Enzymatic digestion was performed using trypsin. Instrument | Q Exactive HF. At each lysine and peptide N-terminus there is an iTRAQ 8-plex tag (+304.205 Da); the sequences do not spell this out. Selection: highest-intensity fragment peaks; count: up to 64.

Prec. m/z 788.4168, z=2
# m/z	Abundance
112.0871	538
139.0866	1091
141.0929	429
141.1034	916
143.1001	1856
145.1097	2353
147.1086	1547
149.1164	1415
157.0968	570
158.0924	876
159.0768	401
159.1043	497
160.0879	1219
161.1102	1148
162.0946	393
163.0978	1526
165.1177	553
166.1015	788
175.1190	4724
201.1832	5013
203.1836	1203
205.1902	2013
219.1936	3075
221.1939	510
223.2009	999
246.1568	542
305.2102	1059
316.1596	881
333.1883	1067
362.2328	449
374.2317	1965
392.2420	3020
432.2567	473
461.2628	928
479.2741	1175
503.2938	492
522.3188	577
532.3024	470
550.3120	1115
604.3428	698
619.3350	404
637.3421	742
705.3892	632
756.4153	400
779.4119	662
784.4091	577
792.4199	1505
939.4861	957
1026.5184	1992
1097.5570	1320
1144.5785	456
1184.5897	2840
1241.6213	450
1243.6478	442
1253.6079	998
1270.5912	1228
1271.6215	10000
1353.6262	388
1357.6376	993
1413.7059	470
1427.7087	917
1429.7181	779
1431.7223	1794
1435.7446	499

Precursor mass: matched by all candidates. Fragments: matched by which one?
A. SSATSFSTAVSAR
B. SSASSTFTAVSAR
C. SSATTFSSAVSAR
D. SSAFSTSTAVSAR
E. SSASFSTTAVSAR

It's E: SSASFSTTAVSAR. Matched b and y ions by option: 14 for A, 16 for B, 13 for C, 16 for D and 19 for E.

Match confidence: 99%
Labelled peaks: [(112.0871, "immonium R-NH3"), (158.0924, "y1-NH3"), (175.1190, "y1"), (246.1568, "y2"), (305.2102, "whole tag"), (316.1596, "y3-NH3"), (333.1883, "y3"), (392.2420, "b1"), (432.2567, "y4"), (461.2628, "b2-H2O"), (479.2741, "b2"), (503.2938, "y5"), (522.3188, "a3"), (532.3024, "b3-H2O"), (550.3120, "b3"), (604.3428, "y6"), (619.3350, "b4-H2O"), (637.3421, "b4"), (705.3892, "y7"), (756.4153, "a5"), (779.4119, "prec-H2O(2+)"), (784.4091, "b5"), (792.4199, "y8"), (939.4861, "y9"), (1026.5184, "y10"), (1097.5570, "y11"), (1144.5785, "b9"), (1184.5897, "y12"), (1243.6478, "b10")]